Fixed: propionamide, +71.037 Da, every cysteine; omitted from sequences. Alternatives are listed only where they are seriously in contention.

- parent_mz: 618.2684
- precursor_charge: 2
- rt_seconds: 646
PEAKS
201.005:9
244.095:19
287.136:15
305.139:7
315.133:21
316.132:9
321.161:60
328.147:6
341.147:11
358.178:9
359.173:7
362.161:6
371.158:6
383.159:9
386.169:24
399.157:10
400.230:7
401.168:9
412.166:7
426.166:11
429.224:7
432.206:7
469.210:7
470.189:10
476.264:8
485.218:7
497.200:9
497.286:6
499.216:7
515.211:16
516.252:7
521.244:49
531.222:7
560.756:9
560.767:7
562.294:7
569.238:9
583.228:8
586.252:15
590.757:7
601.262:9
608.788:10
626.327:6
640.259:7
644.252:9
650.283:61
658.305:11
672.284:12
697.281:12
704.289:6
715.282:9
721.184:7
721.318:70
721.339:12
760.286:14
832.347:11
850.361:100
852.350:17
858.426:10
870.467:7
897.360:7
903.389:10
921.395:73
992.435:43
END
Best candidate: GGEAAEAEAEKC [confident]
Formula: C48H78N14O22S | Theoretical neutral mass: 1234.5136 Da | Explained intensity: 64% | Bonds covered: 7 of 11 | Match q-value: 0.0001 | Protein: Metallothionein-3 (MT3, P25713)
Peak labels: 244.10 b3 | 287.14 a4 | 315.13 b4 | 321.16 y2 | 386.17 b5 | 401.17 internal-EAAE | 497.20 b6-H2O | 515.21 b6 | 521.24 y4 | 586.25 b7 | 650.28 y5 | 697.28 b8-H2O | 704.29 y6-NH3 | 715.28 b8 | 721.32 y6 | 832.35 y7-H2O | 850.36 y7 | 897.36 b10-H2O | 903.39 y8-H2O | 921.40 y8 | 992.44 y9

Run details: Biological source: Homo sapiens. Proteolysis was carried out with trypsin. Source instrument: timsTOF Pro.